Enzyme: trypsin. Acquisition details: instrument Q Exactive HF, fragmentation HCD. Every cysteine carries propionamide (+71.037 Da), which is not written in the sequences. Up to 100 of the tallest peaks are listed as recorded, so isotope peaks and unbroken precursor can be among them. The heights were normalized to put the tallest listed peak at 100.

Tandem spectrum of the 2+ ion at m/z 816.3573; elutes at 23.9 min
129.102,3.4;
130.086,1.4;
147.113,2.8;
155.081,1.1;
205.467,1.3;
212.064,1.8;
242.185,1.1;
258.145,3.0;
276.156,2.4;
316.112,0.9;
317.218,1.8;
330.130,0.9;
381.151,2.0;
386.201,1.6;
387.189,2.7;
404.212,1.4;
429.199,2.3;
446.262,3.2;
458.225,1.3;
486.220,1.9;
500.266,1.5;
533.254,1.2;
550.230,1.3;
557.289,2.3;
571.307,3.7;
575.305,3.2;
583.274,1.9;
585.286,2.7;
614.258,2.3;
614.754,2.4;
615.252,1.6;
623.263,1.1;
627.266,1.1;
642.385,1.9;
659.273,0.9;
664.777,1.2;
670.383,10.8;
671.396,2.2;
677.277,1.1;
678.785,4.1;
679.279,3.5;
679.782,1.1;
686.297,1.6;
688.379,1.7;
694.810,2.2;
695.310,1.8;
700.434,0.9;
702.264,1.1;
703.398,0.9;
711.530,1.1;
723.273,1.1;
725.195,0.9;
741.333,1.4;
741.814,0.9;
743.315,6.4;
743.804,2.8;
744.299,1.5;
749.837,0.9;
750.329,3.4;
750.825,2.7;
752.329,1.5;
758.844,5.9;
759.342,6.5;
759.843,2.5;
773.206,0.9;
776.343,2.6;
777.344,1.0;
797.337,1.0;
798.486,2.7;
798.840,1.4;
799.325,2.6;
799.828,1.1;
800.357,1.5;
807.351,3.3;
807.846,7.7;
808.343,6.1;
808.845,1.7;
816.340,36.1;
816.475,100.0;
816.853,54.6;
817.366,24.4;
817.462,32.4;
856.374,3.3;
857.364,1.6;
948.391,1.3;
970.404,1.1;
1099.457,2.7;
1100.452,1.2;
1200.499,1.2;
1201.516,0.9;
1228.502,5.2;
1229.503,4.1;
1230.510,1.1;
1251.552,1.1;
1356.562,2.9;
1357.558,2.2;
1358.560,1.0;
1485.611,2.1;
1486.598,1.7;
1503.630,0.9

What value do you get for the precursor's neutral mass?
Taking the proton mass 1.00728 off the m/z and then multiplying by 2 gives 1630.700 Da.

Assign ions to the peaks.
* 129.102 = y1-18
* 130.086 = y1-17
* 147.113 = y1
* 258.145 = y2-18
* 276.156 = y2
* 381.151 = b3
* 386.201 = y3-18
* 387.189 = y3-17
* 404.212 = y3
* 533.254 = y4
* 550.230 = b9(2+)
* 614.754 = b10(2+)
* 615.252 = b10(2+) M+1
* 678.785 = b11(2+)
* 686.297 = y11-17(2+)
* 694.810 = y11(2+)
* 695.310 = y11(2+) M+1
* 741.333 = b6
* 743.315 = b12(2+)
* 749.837 = y12-18(2+)
* 750.329 = y12-17(2+)
* 750.825 = y12-17(2+) M+1
* 758.844 = y12(2+)
* 759.342 = y12(2+) M+1
* 759.843 = y12(2+) M+2
* 776.343 = y6
* 777.344 = y6 M+1
* 807.351 = prec-18(2+)
* 807.846 = prec-17(2+)
* 808.343 = prec-17(2+) M+1
* 808.845 = prec-17(2+) M+2
* 856.374 = b7
* 948.391 = y8
* 970.404 = b8
* 1099.457 = b9
* 1100.452 = b9 M+1
* 1200.499 = a10
* 1228.502 = b10
* 1229.503 = b10 M+1
* 1230.510 = b10 M+2
* 1251.552 = y10
* 1356.562 = b11
* 1357.558 = b11 M+1
* 1358.560 = b11 M+2
* 1485.611 = b12

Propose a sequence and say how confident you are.
DQHFRGDNEEQEK (prob. 99%)

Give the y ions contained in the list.
y1, y2, y3, y4, y6, y8, y10, y11 and y12.

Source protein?
Nuclear cap-binding protein subunit 2 (NCBP2, P52298), residues 22 to 34.